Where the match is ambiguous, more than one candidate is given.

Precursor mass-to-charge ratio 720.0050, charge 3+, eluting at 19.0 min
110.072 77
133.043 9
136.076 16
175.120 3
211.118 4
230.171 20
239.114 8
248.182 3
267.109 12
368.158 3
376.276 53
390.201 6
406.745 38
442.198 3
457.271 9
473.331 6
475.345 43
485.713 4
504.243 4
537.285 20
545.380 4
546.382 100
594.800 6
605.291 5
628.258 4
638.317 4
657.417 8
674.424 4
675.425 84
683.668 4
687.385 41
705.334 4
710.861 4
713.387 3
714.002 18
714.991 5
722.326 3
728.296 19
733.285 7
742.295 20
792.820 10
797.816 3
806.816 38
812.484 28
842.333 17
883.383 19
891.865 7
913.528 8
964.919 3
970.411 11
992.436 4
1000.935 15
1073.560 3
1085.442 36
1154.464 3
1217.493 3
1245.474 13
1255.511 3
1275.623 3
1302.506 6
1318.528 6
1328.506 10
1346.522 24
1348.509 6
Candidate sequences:
#1 [+229.1629]-C[+57.0215]NTDYSDC[+57.0215]THEAVK[+229.1629], almost certain
PTMs: a TMT 6/10/11-plex tag on the N-terminus, carbamidomethylation on C1, carbamidomethylation on C8 and a TMT 6/10/11-plex tag on K14
Mass error: +2.7 ppm
Species: Rattus norvegicus
Measured neutral mass: 2156.993 Da
Interpreted peaks: 110.072 (immonium H); 133.043 (immonium C(cam)); 136.076 (immonium Y); 211.118 (internal TH-CO); 230.171 (cleaved tag); 239.114 (internal TH); 267.109 (internal HE); 368.158 (internal THE); 376.276 (y1); 390.201 (b1); 406.745 (y5^2); 457.271 (y6^2); 475.345 (y2); 504.243 (b2); 537.285 (y7^2); 546.382 (y3); 594.800 (y8^2); 605.291 (b3); 638.317 (y9^2); 657.417 (y4-H2O); 675.425 (y4); 714.002 (p-H2O^3); 733.285 (b10-H2O^2); 742.295 (b10^2); 797.816 (b11-H2O^2); 806.816 (b11^2); 812.484 (y5); 842.333 (b12^2); 883.383 (b5); 891.865 (b13^2); 913.528 (y6); 970.411 (b6); 1073.560 (y7); 1085.442 (b7); 1245.474 (b8); 1275.623 (y9); 1318.528 (a9); 1328.506 (b9-H2O); 1346.522 (b9)

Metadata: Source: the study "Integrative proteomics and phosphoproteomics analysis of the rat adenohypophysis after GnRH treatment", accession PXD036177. Species sampled: Rattus norvegicus. Conditions of this sample: material: adenohypophysis; multiplexed conditions: negative control and GnRH (gonadorelin) treated. Protease: trypsin. The measurements used Q Exactive HF as the mass spectrometer and HCD for fragmentation.